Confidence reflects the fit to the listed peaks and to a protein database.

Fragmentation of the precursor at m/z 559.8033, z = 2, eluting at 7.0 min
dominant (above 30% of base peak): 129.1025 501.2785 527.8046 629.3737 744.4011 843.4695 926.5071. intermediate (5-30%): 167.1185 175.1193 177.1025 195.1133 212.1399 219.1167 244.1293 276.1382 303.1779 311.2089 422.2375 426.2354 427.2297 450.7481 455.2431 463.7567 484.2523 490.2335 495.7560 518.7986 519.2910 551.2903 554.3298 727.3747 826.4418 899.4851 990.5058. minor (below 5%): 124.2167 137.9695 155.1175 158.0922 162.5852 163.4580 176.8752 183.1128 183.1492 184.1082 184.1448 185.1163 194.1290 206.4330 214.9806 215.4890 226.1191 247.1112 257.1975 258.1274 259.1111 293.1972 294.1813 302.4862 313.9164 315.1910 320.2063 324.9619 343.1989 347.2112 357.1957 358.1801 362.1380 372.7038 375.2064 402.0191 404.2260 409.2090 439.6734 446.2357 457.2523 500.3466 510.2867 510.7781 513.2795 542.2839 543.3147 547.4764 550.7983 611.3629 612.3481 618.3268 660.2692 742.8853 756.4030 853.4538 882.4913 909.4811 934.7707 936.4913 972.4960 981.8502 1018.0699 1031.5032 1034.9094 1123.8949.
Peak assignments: y1 +R = 175.1193, y2 +Q = 303.1779, y3 +T = 404.2260, y4 +P = 501.2785, y5 +K = 629.3737, y5²⁺ = 315.1910, y6 +D = 744.4011, y6²⁺ = 372.7038, y7 +V = 843.4695, y7²⁺ = 422.2375, y8 +M[Oxidation] = 990.5058, y8²⁺ = 495.7560, b2 +KM[Oxidation] = 276.1382, b3 +V = 375.2064, b4 +D = 490.2335, b5 +K = 618.3268, y1-NH3 = 158.0922, y4-NH3 = 484.2523, y5-H2O = 611.3629, y5-NH3 = 612.3481, y6-NH3 = 727.3747, y7-NH3 = 826.4418, y8-CH4SO = 926.5071, y8-H2O = 972.4960, y8-CH4SO²⁺ = 463.7567, b2-CH4SO = 212.1399, b2-H2O = 258.1274, b2-NH3 = 259.1111, b3-CH4SO = 311.2089, b3-H2O = 357.1957, b3-NH3 = 358.1801, b4-CH4SO = 426.2354, b5-CH4SO = 554.3298, a3 = 347.2112, precursor-CH4SO²⁺ = 527.8046, precursor-H2O²⁺ = 550.7983, precursor-NH3²⁺ = 551.2903, int. M[Oxidation]V-CO = 219.1167, int. DK = 244.1293, int. M[Oxidation]V = 247.1112, int. VDK = 343.1989, int. M[Oxidation]VD = 362.1380
Rank 1: KM[Oxidation]VDKPTQR
P(correct): 99%
Close rivals: -
Molecular formula: C46H83N15O15S; Calculated mass: 1117.5914 Da; Share of listed intensity explained: 76%; From protein: Granulysin (GNLY, P22749); Protein positions: 78-86; Protein's organism: Homo sapiens

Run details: The sample material stems from Homo sapiens. The sample: clinical group: histologically normal; time: adult; material: natural killer cells; extract: basic reversed-phase peptide fractionation; method: basic reversed-phase fractionation, LTQ Orbitrap Elite; fraction: 02. Protein digestion was performed with trypsin. Note that fragmentation was by HCD.